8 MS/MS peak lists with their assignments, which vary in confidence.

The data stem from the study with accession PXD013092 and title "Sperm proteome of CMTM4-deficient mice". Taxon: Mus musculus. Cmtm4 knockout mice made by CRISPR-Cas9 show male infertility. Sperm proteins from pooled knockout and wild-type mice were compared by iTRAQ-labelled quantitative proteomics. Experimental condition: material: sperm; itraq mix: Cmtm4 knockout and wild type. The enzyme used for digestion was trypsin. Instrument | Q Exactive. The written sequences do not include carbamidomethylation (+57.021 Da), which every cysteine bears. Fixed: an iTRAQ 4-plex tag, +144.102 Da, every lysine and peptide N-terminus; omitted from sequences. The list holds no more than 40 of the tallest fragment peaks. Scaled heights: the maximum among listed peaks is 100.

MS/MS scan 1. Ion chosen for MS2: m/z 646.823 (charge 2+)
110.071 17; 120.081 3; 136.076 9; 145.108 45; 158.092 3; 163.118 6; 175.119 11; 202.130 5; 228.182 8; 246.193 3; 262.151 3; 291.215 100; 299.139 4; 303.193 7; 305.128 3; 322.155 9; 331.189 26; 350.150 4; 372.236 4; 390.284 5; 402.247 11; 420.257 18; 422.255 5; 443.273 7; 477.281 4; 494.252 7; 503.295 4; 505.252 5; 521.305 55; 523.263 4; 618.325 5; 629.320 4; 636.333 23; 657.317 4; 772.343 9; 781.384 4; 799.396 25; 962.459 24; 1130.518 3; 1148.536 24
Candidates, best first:
1) WYYDTEK, 0.99
Modified residues: only the fixed ones; Elemental formula: C56[13C]6H85N11[15N]2O17; Calculated mass: 1291.6328 Da; Bond coverage: 6 of 6; Taxon: Mus musculus; Observed mass: 1291.631 Da
Ion assignments: 136.076 Y immonium | 145.108 tag ion | 291.215 y1 | 303.193 a1 | 331.189 b1 | 402.247 y2-18 | 420.257 y2 | 494.252 b2 | 503.295 y3-18 | 521.305 y3 | 618.325 y4-18 | 629.320 a3 | 636.333 y4 | 657.317 b3 | 772.343 b4 | 781.384 y5-18 | 799.396 y5 | 962.459 y6

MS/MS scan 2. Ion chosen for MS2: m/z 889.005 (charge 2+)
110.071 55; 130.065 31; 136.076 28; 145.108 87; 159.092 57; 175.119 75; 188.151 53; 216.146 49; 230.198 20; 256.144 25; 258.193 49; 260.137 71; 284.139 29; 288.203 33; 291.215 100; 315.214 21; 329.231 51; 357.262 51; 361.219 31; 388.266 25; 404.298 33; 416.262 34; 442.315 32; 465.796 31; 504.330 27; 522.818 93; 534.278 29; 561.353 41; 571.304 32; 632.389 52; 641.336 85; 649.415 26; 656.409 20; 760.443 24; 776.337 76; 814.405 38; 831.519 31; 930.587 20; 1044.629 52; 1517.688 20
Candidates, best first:
1) QNFIQHFSQIVK, 0.60
2) ALGSSVTENNKPK, 0.10
More than one sequence is compatible with the scan.
Observed mass: 1775.995 Da
Ion assignments under the best match: 110.071 H immonium | 145.108 tag ion | 291.215 y1 | 534.278 b3

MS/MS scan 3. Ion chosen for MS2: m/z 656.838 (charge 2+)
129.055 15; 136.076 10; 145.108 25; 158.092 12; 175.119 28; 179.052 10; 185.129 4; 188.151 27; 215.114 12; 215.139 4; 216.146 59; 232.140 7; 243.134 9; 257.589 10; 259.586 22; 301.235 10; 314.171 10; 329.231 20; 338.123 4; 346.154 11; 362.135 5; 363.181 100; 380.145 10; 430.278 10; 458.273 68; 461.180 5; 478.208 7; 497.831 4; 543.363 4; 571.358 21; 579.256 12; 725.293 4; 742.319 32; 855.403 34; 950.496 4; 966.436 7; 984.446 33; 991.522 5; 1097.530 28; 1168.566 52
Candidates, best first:
1) AIEIYTDMGR, 0.99
Modified residues: only the fixed ones; Elemental formula: C54[13C]3H93N14[15N]O18S; Calculated mass: 1311.6615 Da; Bond coverage: 9 of 9; Taxon: Mus musculus; Observed mass: 1311.661 Da
Ion assignments: 136.076 Y immonium | 145.108 tag ion | 158.092 y1-17 | 175.119 y1 | 188.151 a1 | 215.114 y2-17 | 215.139 internal-IE-28 | 216.146 b1 | 232.140 y2 | 243.134 internal-IE | 301.235 a2 | 329.231 b2 | 346.154 y3-17 | 362.135 internal-YTD-18 | 363.181 y3 | 380.145 internal-YTD | 430.278 a3 | 458.273 b3 | 461.180 y4-17 | 478.208 y4 | 543.363 a4 | 571.358 b4 | 579.256 y5 | 725.293 y6-17 | 742.319 y6 | 855.403 y7 | 950.496 b7 | 966.436 y8-18 | 984.446 y8 | 1097.530 y9

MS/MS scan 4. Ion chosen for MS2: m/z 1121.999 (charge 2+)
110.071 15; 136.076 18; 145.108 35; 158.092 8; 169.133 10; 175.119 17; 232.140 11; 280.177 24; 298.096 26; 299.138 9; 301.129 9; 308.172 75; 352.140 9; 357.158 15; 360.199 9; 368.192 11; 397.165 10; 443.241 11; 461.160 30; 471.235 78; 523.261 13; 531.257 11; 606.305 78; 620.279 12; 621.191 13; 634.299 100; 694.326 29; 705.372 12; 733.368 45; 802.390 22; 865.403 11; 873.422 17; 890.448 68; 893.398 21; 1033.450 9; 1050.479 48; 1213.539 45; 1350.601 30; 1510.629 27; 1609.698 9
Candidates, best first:
1) YYYVCHYCPVGNYQGR, 0.99
Modified residues: only the fixed ones; Elemental formula: C99[13C]3H139N26[15N]O27S2; Calculated mass: 2241.9846 Da; Bond coverage: 13 of 15; Taxon: Mus musculus; Observed mass: 2241.983 Da
Ion assignments: 110.071 H immonium | 136.076 Y immonium | 145.108 tag ion | 158.092 y1-17 | 175.119 y1 | 232.140 y2 | 280.177 a1 | 298.096 internal-CH | 301.129 internal-HY | 308.172 b1 | 357.158 internal-CPV | 360.199 y3 | 368.192 internal-PVGN | 397.165 internal-VCH | 443.241 a2 | 461.160 internal-CHY | 471.235 b2 | 523.261 y4 | 531.257 internal-PVGNY | 606.305 a3 | 620.279 y5-17 | 621.191 internal-CHYC | 634.299 b3 | 694.326 y6 | 705.372 a4 | 733.368 b4 | 865.403 a5 | 873.422 y8-17 | 890.448 y8 | 893.398 b5 | 1033.450 y9-17 | 1050.479 y9 | 1213.539 y10 | 1350.601 y11 | 1510.629 y12 | 1609.698 y13

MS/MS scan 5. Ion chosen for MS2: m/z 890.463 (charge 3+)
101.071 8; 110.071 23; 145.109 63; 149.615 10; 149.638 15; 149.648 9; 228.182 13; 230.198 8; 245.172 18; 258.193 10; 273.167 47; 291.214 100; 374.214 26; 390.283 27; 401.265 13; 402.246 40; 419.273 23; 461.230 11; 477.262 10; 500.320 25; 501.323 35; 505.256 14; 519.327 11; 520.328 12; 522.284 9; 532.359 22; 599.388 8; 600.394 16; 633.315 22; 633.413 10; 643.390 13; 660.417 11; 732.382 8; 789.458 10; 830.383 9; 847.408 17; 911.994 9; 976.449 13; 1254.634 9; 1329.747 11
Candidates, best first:
1) QTMQVDEHARPQTTLEQLQK, 0.99
Modified residues: only the fixed ones; Elemental formula: C107[13C]6H189N33[15N]2O37S; Calculated mass: 2668.3846 Da; Bond coverage: 13 of 19; Taxon: Mus musculus; Observed mass: 2668.367 Da
Ion assignments: 101.071 Q immonium | 110.071 H immonium | 145.109 tag ion | 245.172 a1 | 273.167 b1 | 291.214 y1 | 374.214 b2 | 401.265 y2-18 | 402.246 y2-17 | 419.273 y2 | 477.262 a3 | 505.256 b3 | 532.359 y3 | 633.315 b4 | 643.390 y4-17 | 660.417 y4 | 732.382 b5 | 789.458 y5 | 830.383 b6-17 | 847.408 b6 | 911.994 y14^2 | 976.449 b7 | 1329.747 y10

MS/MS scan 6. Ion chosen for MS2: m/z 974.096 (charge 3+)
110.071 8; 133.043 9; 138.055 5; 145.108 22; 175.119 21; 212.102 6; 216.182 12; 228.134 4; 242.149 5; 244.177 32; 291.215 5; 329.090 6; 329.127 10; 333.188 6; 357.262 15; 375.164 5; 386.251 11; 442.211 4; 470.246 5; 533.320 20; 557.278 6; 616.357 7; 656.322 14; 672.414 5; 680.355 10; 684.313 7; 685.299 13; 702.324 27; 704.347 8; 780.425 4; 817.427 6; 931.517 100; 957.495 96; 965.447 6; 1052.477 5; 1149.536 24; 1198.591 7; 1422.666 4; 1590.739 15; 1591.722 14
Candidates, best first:
1) LQFM(+15.99)VQGCENM(+15.99)CPSMNLFSHGTR, 0.80
2) LQFM(+15.99)VQGCENMCPSM(+15.99)NLFSHGTR, 0.10
The fragments leave the site open.
Taxon: Mus musculus; Observed mass: 2919.266 Da
Ion assignments under the best match: 110.071 H immonium | 133.043 C(cam) immonium | 145.108 tag ion | 175.119 y1 | 333.188 y3 | 386.251 b2 | 470.246 y4 | 533.320 b3 | 557.278 y5 | 616.357 b4-64 | 680.355 b4 | 704.347 y6 | 817.427 y7 | 1149.536 y10

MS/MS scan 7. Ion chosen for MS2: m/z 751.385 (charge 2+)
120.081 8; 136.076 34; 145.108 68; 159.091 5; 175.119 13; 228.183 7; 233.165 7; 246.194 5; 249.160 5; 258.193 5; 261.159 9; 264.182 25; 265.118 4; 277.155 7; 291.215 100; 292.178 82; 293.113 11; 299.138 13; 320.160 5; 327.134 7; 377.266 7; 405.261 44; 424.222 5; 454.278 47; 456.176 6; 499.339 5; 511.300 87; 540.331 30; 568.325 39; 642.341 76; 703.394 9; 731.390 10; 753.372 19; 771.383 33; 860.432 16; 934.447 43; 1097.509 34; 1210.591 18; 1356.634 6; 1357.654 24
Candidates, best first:
1) FLYYEMGYK, 0.99
Modified residues: only the fixed ones; Elemental formula: C68[13C]6H104N12[15N]2O17S; Calculated mass: 1500.7567 Da; Bond coverage: 8 of 8; Taxon: Mus musculus; Observed mass: 1500.755 Da
Ion assignments: 120.081 F immonium | 136.076 Y immonium | 145.108 tag ion | 249.160 internal-LY-28 | 264.182 a1 | 265.118 internal-YE-28 | 277.155 internal-LY | 291.215 y1 | 292.178 b1 | 293.113 internal-YE | 299.138 internal-YY-28 | 327.134 internal-YY | 377.266 a2 | 405.261 b2 | 454.278 y2 | 456.176 internal-YYE | 511.300 y3 | 540.331 a3 | 568.325 b3 | 642.341 y4 | 703.394 a4 | 731.390 b4 | 753.372 y5-18 | 771.383 y5 | 860.432 b5 | 934.447 y6 | 1097.509 y7 | 1210.591 y8

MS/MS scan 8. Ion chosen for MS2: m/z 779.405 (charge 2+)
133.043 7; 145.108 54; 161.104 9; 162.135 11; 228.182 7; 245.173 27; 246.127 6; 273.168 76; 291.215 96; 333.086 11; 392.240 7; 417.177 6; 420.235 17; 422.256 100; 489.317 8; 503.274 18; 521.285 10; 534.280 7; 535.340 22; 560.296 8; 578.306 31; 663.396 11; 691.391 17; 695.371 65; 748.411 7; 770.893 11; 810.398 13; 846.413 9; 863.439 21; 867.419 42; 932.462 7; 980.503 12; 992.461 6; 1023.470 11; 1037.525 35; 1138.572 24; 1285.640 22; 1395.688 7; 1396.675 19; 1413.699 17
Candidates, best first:
1) QFTGLGDCIMK, 0.99
Modified residues: only the fixed ones; Elemental formula: C62[13C]6H112N16[15N]2O19S2; Calculated mass: 1556.7935 Da; Bond coverage: 10 of 10; Taxon: Mus musculus; Observed mass: 1556.795 Da
Ion assignments: 133.043 C(cam) immonium | 145.108 tag ion | 245.173 a1 | 273.168 b1 | 291.215 y1 | 333.086 internal-GDC | 392.240 a2 | 420.235 b2 | 422.256 y2 | 503.274 b3-18 | 521.285 b3 | 535.340 y3 | 560.296 b4-18 | 578.306 b4 | 663.396 a5 | 691.391 b5 | 695.371 y4 | 748.411 b6 | 770.893 parent-17^2 | 810.398 y5 | 846.413 b7-17 | 863.439 b7 | 867.419 y6 | 980.503 y7 | 1023.470 b8 | 1037.525 y8 | 1138.572 y9 | 1285.640 y10